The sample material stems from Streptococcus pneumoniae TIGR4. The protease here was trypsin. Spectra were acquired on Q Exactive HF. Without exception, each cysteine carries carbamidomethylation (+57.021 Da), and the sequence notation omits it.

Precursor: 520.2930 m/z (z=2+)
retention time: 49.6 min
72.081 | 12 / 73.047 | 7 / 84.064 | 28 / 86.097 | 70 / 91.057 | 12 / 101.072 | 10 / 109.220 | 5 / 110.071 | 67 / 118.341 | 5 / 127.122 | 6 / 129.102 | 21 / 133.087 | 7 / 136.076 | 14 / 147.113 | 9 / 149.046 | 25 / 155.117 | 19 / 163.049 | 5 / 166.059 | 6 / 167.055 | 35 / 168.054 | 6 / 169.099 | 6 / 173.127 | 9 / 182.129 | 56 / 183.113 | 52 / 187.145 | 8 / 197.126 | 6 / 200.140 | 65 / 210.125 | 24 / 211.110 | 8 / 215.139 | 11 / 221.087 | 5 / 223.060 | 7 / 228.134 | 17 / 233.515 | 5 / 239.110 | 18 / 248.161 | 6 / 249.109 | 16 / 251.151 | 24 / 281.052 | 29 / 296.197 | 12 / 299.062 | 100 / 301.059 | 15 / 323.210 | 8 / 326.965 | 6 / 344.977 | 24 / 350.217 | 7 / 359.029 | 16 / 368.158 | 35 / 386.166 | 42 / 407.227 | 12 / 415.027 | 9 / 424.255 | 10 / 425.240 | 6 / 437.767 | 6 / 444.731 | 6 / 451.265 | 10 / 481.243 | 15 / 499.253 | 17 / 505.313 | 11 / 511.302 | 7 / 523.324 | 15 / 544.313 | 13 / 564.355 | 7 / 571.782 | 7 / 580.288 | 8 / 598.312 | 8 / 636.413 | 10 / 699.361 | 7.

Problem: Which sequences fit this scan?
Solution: QVLTVIHTE (99%)

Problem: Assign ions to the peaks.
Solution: {"86.10": "Imm-L/I", "110.07": "Imm-H", "200.14": "a2", "386.17": "y3", "368.16": "y3-H2O", "210.13": "b2-H2O", "499.25": "y4", "228.13": "b2", "249.11": "y2", "523.32": "b5-H2O", "481.24": "y4-H2O", "72.08": "Imm-V", "424.26": "b4-H2O", "636.41": "b6-H2O", "101.07": "a1", "451.27": "internal TVIH", "598.31": "y5", "323.21": "b3-H2O", "211.11": "b2-NH3", "699.36": "y6", "350.22": "internal VIH", "425.24": "b4-NH3", "437.77": "b8-H2O^2"}